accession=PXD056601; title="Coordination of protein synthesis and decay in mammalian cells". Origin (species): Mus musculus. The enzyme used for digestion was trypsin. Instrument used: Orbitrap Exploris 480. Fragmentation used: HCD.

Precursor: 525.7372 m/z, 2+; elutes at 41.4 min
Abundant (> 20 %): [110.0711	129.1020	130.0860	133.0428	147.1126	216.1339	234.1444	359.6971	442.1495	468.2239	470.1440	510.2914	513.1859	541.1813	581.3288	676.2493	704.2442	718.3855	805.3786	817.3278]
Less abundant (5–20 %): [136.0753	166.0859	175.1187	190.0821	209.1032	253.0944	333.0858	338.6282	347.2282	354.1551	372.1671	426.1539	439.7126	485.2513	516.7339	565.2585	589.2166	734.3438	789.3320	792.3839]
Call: DGC[+57.0215]HAYLSK - confident
Modified residues: carbamidomethylation on C3 | Formula: C44H67N13O15S | Mass error: -0.2 ppm | Explained intensity: 88% | Bonds covered: 8 of 8 | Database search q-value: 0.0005 | Protein match: Adenylyl cyclase-associated protein 1 (Cap1, P40124) | Protein positions: 413-421 | Organism: Mus musculus | Observed mass: 1049.460 Da
Annotated peaks:
- 129.10: y1-H2O
- 234.14: y2
- 541.18: b5
- 704.24: b6
- 110.07: immonium H
- 147.11: y1
- 130.09: y1-NH3
- 133.04: immonium C(cam)
- 581.33: y5
- 470.14: b4
- 718.39: y6
- 216.13: y2-H2O
- 513.19: a5
- 468.22: y8 2+
- 817.33: b7
- 510.29: y4
- 676.25: a6
- 359.70: y6 2+
- 442.15: a4
- 347.23: y3
- 209.10: internal HA
- 372.17: internal HAY
- 136.08: immonium Y
- 439.71: y7 2+
- 789.33: a7
- 516.73: precursor-H2O 2+
- 426.15: internal GC[+57.0215]HA
- 485.25: internal HAYL
- 333.09: b3